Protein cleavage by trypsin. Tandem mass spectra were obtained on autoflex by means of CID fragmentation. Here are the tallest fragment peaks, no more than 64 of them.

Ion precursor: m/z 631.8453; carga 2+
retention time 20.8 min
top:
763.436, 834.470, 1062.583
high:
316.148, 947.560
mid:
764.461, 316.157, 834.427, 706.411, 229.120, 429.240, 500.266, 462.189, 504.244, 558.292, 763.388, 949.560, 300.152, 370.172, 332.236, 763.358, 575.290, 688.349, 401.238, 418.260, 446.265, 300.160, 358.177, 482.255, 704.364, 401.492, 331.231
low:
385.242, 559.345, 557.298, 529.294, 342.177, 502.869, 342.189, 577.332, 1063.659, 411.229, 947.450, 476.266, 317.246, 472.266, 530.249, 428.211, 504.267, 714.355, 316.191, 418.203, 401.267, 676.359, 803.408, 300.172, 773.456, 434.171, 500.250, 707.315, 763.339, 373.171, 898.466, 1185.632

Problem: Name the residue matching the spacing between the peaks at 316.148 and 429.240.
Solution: The spacing comes out at 113.092. That corresponds to leucine or isoleucine (L/I), residue mass 113.084.

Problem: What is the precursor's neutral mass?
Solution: 1261.676 Da, from (m/z − 1.00728) × 2.

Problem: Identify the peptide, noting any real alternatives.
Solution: SLDLAGFLDAIK
Confidence in the match: near certain

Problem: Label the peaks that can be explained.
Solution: y7+ at 763.44; y8+ at 834.47; y10+ at 1062.58; b3+ at 316.15; y9+ at 947.56; y6+ at 706.41; internal-LD at 229.12; b4+ at 429.24; b5+ at 500.27; a4+ at 401.24; y4+ at 446.27; b5-H2O+ at 482.26; b7+ at 704.36; y3+ at 331.23; y5+ at 559.35; b6+ at 557.30; a6+ at 529.29; b4-H2O+ at 411.23

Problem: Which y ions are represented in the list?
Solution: y3, y4, y5, y6, y7, y8, y9 and y10.

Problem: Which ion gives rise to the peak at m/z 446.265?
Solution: The peak at m/z 446.265 is assigned to y4+, which represents the last 4 residues (DAIK), charge 1+.

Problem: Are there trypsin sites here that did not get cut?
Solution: No, none.